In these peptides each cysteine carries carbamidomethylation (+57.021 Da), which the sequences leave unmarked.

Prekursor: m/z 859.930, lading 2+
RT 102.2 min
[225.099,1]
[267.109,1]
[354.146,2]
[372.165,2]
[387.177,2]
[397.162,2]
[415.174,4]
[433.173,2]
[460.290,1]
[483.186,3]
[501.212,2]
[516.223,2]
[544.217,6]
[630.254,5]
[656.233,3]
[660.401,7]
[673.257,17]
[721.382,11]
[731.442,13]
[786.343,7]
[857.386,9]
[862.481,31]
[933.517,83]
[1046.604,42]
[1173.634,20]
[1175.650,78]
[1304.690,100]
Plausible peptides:
- [Carbamyl]-FSHEEIAMATVTALR [85%]
PTMs: carbamylation on the N-terminus | Monoisotopic mass: 1717.8458 Da | Share of listed intensity explained: 92% | Bond coverage: 9 of 14 | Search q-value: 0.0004 | Protein match: Fructose-bisphosphate aldolase A (ALDOA, P04075) | Taxon: Homo sapiens
Matched peaks:
[225.099,1] "SH internal"
[267.109,1] "HE internal"
[354.146,2] "n/a"
[372.165,2] "n/a"
[387.177,2] "a3"
[397.162,2] "b3-H2O"
[415.174,4] "b3"
[433.173,2] "n/a"
[460.290,1] "y4"
[483.186,3] "SHEE internal"
[501.212,2] "n/a"
[516.223,2] "a4"
[544.217,6] "b4"
[630.254,5] "n/a"
[656.233,3] "n/a"
[660.401,7] "y6"
[673.257,17] "b5"
[721.382,11] "y13++"
[731.442,13] "y7"
[786.343,7] "b6"
[857.386,9] "b7"
[862.481,31] "y8"
[933.517,83] "y9"
[1046.604,42] "y10"
[1173.634,20] "n/a"
[1175.650,78] "y11"
[1304.690,100] "y12"

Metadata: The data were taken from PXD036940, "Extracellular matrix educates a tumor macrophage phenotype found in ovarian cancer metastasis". Derived from Homo sapiens. The study asks whether the tumor extracellular matrix directly educates tumor-associated macrophage phenotypes in ovarian cancer omental metastasis. Patient metastatic tissues were decellularized, and their ECM composition was profiled by ECM-focused proteomics; these profiles were grouped into ECM composition groups and related to disease score and immune cell counts. Monocytes were then cultured on the decellularized tissues. Recorded for this sample: clinical group: ovarian cancer metastasis; extract: ECM enrichment, urea solubilization, trypsin digest. Digestion of the proteins employed trypsin. Acquisition instrument: Q Exactive.